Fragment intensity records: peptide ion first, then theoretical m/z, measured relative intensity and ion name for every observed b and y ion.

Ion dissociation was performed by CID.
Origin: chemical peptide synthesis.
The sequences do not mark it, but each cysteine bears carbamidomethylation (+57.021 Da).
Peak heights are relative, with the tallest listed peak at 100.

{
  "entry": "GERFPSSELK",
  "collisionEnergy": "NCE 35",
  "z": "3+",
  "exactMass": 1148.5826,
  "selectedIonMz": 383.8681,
  "peakList": [[147.113,7,"y1"],[172.090,3,"b3²⁺"],[187.071,20,"b2"],[195.123,1,"y3²⁺"],[238.639,9,"y4²⁺"],[245.624,15,"b4²⁺"],[260.197,67,"y2"],[282.155,1,"y5²⁺"],[294.150,100,"b5²⁺"],[330.682,53,"y6²⁺"],[337.666,98,"b6²⁺"],[343.172,12,"b3"],[389.239,2,"y3"],[404.216,3,"y7²⁺"],[445.704,42,"b8²⁺"],[476.271,69,"y4"],[482.267,94,"y8²⁺"],[490.241,47,"b4"],[502.246,13,"b9²⁺"],[546.788,4,"y9²⁺"],[563.304,51,"y5"],[587.294,2,"b5"],[660.356,18,"y6"],[674.326,4,"b6"],[761.358,1,"b7"],[807.425,1,"y7"],[890.400,1,"b8"]]
}

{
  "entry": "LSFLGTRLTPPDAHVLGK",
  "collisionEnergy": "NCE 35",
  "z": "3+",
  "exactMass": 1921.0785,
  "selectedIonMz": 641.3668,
  "peakList": [[201.123,4,"b2"],[204.134,2,"y2"],[208.647,1,"y4²⁺"],[277.176,3,"y5²⁺"],[317.218,3,"y3"],[348.192,10,"b3"],[370.208,4,"y7²⁺"],[388.227,3,"b7²⁺"],[416.287,6,"y4"],[418.735,7,"y8²⁺"],[461.276,9,"b4"],[467.261,100,"y9²⁺"],[495.293,20,"b9²⁺"],[518.297,5,"b5"],[543.819,9,"b10²⁺"],[553.346,10,"y5"],[592.345,12,"b11²⁺"],[619.345,47,"b6"],[624.383,36,"y6"],[649.859,4,"b12²⁺"],[652.378,5,"y12²⁺"],[685.377,6,"b13²⁺"],[702.902,11,"y13²⁺"],[731.412,59,"y14²⁺"],[739.410,11,"y7"],[753.907,9,"b14²⁺"],[775.446,7,"b7"],[787.954,47,"y15²⁺"],[836.462,29,"y8"],[859.983,11,"b16²⁺"],[861.489,71,"y16²⁺"],[888.494,13,"b17²⁺"],[888.530,13,"b8"],[905.005,29,"y17²⁺"],[933.515,61,"y9"],[989.578,59,"b9"],[1034.563,2,"y10"],[1086.631,1,"b10"],[1147.647,1,"y11"],[1183.683,1,"b11"],[1298.710,1,"b12"],[1303.748,1,"y12"],[1369.747,1,"b13"]]
}

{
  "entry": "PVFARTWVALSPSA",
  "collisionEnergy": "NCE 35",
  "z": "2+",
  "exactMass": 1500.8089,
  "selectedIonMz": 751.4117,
  "peakList": [[274.140,36,"y3"],[344.197,2,"b3"],[361.172,43,"y4"],[415.234,2,"b4"],[474.256,6,"y5"],[479.269,2,"b8²⁺"],[514.787,4,"b9²⁺"],[544.298,1,"y10²⁺"],[545.293,24,"y6"],[571.329,15,"b10²⁺"],[571.335,15,"b5"],[614.846,13,"b11²⁺"],[644.361,14,"y7"],[653.351,6,"y12²⁺"],[663.372,15,"b12²⁺"],[672.383,10,"b6"],[706.888,46,"b13²⁺"],[830.441,5,"y8"],[858.462,20,"b7"],[931.488,4,"y9"],[957.531,69,"b8"],[1028.568,15,"b9"],[1087.589,3,"y10"],[1141.652,100,"b10"],[1158.627,32,"y11"],[1228.684,74,"b11"],[1305.695,5,"y12"],[1325.736,1,"b12"],[1404.763,1,"y13"],[1412.769,1,"b13"]]
}

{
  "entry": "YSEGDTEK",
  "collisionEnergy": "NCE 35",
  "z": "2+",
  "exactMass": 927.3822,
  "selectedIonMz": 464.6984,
  "peakList": [[147.113,6,"y1"],[251.103,38,"b2"],[275.129,3,"y5²⁺"],[276.155,4,"y2"],[339.651,1,"y6²⁺"],[377.203,10,"y3"],[380.145,4,"b3"],[383.167,3,"y7²⁺"],[437.167,9,"b4"],[492.230,4,"y4"],[549.251,33,"y5"],[552.194,13,"b5"],[653.241,2,"b6"],[678.294,100,"y6"],[765.326,40,"y7"],[782.284,4,"b7"]]
}

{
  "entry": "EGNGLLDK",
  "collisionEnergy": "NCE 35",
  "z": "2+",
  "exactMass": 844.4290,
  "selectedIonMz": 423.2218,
  "peakList": [[147.113,16,"y1"],[187.071,2,"b2"],[262.140,73,"y2"],[273.168,1,"y5²⁺"],[301.114,2,"b3"],[330.190,9,"y6²⁺"],[358.136,3,"b4"],[358.701,3,"y7²⁺"],[375.224,100,"y3"],[471.220,6,"b5"],[488.308,14,"y4"],[545.329,15,"y5"],[584.304,18,"b6"],[659.372,4,"y6"],[699.331,5,"b7"],[716.394,3,"y7"]]
}

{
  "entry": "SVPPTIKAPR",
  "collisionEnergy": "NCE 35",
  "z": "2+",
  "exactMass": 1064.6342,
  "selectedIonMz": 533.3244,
  "peakList": [[175.119,2,"y1"],[187.108,1,"b2"],[272.172,1,"y2"],[284.160,1,"b3"],[343.209,2,"y3"],[343.221,2,"y6²⁺"],[362.224,1,"b7²⁺"],[397.742,1,"b8²⁺"],[440.274,100,"y8²⁺"],[446.269,1,"b9²⁺"],[471.304,1,"y4"],[482.261,1,"b5"],[489.808,2,"y9²⁺"],[584.388,1,"y5"],[595.345,1,"b6"],[685.436,1,"y6"],[723.440,2,"b7"],[782.488,2,"y7"],[794.477,2,"b8"],[879.541,3,"y8"],[891.530,1,"b9"],[978.609,1,"y9"]]
}